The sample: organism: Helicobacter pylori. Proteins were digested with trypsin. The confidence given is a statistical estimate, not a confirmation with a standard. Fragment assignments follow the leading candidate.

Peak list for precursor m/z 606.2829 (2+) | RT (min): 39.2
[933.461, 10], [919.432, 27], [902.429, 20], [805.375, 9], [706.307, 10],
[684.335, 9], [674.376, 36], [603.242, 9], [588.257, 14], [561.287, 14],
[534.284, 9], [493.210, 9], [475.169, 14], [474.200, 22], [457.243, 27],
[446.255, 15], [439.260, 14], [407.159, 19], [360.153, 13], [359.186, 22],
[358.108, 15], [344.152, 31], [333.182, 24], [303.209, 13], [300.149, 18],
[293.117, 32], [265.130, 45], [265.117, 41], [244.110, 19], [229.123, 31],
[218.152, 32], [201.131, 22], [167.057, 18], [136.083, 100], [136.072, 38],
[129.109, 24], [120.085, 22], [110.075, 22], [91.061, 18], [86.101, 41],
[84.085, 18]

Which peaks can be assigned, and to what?
218.152 y2
333.182 y3
446.255 y4
561.287 y5
674.376 y6
919.432 y8
293.117 b2
407.159 b3
201.131 y2-NH3
902.429 y8-NH3
136.072 a1
265.117 a2
344.152 internal-DLD
474.200 internal-NMLD

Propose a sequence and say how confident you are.
  YENMLDLDAK 99%

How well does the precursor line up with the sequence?
Against the calculated m/z of 606.2843, the error is -2.3 ppm.

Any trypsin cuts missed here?
No, none.

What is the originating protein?
DUF3971 domain-containing protein (F7209_06725, A0ABD6HVH0, Helicobacter pylori), residues 428 to 437 (other genes whose proteins hold it: 38).

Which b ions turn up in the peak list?
b2 and b3.